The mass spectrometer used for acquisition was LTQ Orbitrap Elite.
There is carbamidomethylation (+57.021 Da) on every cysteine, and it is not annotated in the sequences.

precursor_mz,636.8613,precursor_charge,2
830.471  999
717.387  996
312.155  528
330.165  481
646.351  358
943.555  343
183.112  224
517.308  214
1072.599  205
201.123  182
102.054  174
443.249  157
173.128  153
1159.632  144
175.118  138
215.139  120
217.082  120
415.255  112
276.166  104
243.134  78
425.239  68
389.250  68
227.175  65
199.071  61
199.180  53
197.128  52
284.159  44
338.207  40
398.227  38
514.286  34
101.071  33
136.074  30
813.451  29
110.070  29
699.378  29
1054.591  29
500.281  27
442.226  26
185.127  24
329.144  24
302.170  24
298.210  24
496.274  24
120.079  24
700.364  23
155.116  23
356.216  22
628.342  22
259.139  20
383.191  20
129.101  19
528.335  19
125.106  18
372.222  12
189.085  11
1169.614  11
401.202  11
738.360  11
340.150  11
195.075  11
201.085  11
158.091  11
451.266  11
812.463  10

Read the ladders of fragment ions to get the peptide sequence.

Charge 2+ and m/z 636.8613 put the neutral mass of the precursor at 1271.708 Da.

y series, C-terminal residue first, counted from water plus a proton (19.018):
y1 175.118: +156.100 = R
y2 276.166: +101.048 = T
y3 389.250: +113.084 = L/I
y4 517.308: +128.058 = Q
y5 646.351: +129.043 = E
y6 717.387: +71.036 = A
y7 830.471: +113.084 = L/I
y8 943.555: +113.084 = L/I
y9 1072.599: +129.044 = possibly E
y10 1159.632: +87.033 = S
Remaining mass between the last y ion and MH+: 113.08 = L/I

Series: b; read from: N-terminus; start: a proton (1.007):
b2 201.123: +200.116 = possibly L/I + S, or T + V (order not shown)
b3 330.165: +129.042 = possibly E
b4 443.249: +113.084 = L/I

What the steps support is LS(129.042 Da)LLAEQLTR; they leave the rest open. Mass does not tell L from I, so L stands for either.

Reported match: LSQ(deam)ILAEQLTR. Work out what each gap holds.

129.042: Q(deam), 129.043 by calculation
Its calculated mass is 1271.709 Da, and the precursor gives 1271.708.

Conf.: firm
What each peak is: 101.071: imm(Q); 102.054: imm(E); 158.091: y1-17; 173.128: a2; 175.118: y1; 183.112: b2-18; 185.127: internal LA; 189.085: internal SQ(deam)-28; 197.128: internal LT-18; 199.071: internal SQ(deam)-18; 199.180: internal IL-28; 201.085: internal AE; 201.123: b2; 215.139: internal LT; 217.082: internal SQ(deam); 227.175: internal IL; 243.134: internal Q(deam)I; 259.139: y2-17; 276.166: y2; 298.210: internal ILA; 302.170: a3; 312.155: b3-18; 329.144: internal AEQ; 330.165: b3; 356.216: internal Q(deam)IL; 372.222: y3-17; 389.250: y3; 415.255: a4; 425.239: b4-18; 442.226: internal LAEQ; 443.249: b4; 500.281: y4-17; 517.308: y4; 628.342: prec-17^2+; 646.351: y5; 699.378: y6-18; 700.364: y6-17; 717.387: y6; 812.463: y7-18; 813.451: y7-17; 830.471: y7; 943.555: y8; 1054.591: y9-18; 1072.599: y9; 1159.632: y10